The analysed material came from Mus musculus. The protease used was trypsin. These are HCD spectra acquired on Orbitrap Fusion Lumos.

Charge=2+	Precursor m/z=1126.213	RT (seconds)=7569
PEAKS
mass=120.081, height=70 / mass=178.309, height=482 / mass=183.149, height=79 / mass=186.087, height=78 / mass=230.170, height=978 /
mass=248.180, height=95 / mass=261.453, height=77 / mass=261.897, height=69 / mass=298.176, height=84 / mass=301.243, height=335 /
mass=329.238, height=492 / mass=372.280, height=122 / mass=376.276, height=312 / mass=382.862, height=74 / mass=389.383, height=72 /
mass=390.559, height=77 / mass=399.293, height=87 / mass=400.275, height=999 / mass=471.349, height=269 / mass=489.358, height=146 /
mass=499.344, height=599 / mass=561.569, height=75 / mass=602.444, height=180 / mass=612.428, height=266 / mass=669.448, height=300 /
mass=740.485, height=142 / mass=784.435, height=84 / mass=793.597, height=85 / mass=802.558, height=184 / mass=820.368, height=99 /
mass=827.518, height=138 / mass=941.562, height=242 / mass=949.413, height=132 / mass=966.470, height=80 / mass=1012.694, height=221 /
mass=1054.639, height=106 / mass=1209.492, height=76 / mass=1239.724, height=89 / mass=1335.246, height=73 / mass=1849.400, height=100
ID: (tmt)-VAVLGASGGIGQPLSLLLK(tmt), almost certain, 99%
Mods: a TMT 6/10/11-plex tag on the N-terminus and a TMT 6/10/11-plex tag on K19; Intensity explained: 76%; Bond coverage: 14 of 18; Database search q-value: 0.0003; Source protein: Malate dehydrogenase, mitochondrial (Mdh2, P08249); Position in protein: 27-45; Measured neutral mass: 2250.411 Da
Assigned peaks: 186.087 internal GQ | 230.170 whole tag | 298.176 internal PLS | 301.243 a1 | 329.238 b1 | 372.280 a2 | 376.276 y1 | 400.275 b2 | 471.349 a3 | 489.358 y2 | 499.344 b3 | 602.444 y3 | 612.428 b4 | 669.448 b5 | 740.485 b6 | 802.558 y5 | 827.518 b7 | 941.562 b9 | 1012.694 y7 | 1054.639 b10 | 1239.724 b12